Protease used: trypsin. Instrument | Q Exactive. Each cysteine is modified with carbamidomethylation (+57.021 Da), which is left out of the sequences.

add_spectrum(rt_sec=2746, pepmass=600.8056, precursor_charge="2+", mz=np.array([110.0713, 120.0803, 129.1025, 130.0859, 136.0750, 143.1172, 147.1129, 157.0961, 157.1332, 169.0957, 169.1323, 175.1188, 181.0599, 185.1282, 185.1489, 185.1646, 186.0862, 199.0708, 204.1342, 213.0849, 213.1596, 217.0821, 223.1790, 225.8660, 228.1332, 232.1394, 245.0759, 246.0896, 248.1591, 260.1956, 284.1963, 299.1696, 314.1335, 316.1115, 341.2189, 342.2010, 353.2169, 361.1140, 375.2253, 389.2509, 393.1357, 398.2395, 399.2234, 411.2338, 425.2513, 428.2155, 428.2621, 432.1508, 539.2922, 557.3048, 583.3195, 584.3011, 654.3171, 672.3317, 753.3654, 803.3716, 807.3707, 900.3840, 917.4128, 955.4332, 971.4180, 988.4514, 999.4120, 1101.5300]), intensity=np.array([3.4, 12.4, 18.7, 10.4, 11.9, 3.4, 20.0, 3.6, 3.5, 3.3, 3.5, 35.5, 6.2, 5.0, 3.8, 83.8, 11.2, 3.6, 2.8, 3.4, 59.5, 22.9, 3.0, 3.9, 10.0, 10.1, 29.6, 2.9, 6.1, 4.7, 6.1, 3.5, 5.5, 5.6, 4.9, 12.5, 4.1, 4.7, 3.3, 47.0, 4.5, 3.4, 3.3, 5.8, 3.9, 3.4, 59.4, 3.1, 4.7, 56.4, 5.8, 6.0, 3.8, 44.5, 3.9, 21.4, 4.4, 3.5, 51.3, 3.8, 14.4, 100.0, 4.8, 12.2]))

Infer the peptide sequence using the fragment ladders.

Taking the precursor at m/z 600.8056 with its charge of 2+, we get a neutral mass of 1199.597 Da.

y series, read from the C-terminus, beginning at water plus a proton (19.018):
y1 175.1188: +156.1010 = R
y2 232.1394: +57.0206 = G
y4 428.2621: +196.1227 = a gap, perhaps P + V
y5 557.3048: +129.0427 = E
y6 672.3317: +115.0269 = D
y7 803.3716: +131.0399 = M
y8 917.4128: +114.0412 = N
y9 988.4514: +71.0386 = A
y10 1101.5300: +113.0786 = L/I
Taking the last y ion from MH+ leaves 99.07 = V

In the b series, reading runs from the N-terminus and begins at a proton (1.007):
b2 213.1596: +212.1523 = a gap, perhaps L/I + V
b3 284.1963: +71.0367 = A
b4 398.2395: +114.0432 = N

So far the sequence reads VLANMDE{196.1227}GR, with masses in place of the unread parts. Read L as L or I.

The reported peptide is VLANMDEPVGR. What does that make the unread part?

196.1227: PV, 196.121 by calculation
The whole peptide comes to 1199.597 Da, against 1199.597 measured.

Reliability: 99%
What each peak is:
129.1025,internal VG-CO
157.0961,internal VG
157.1332,internal LA-CO
175.1188,y1+
185.1282,internal LA
185.1646,a2+
186.0862,internal AN
213.1596,b2+
217.0821,internal DE-CO
232.1394,y2+
245.0759,internal DE
246.0896,internal NM
284.1963,b3+
299.1696,internal LAN
398.2395,b4+
411.2338,y4-NH3+
428.2621,y4+
539.2922,y5-H2O+
557.3048,y5+
654.3171,y6-H2O+
672.3317,y6+
803.3716,y7+
900.3840,y8-NH3+
917.4128,y8+
971.4180,y9-NH3+
988.4514,y9+
1101.5300,y10+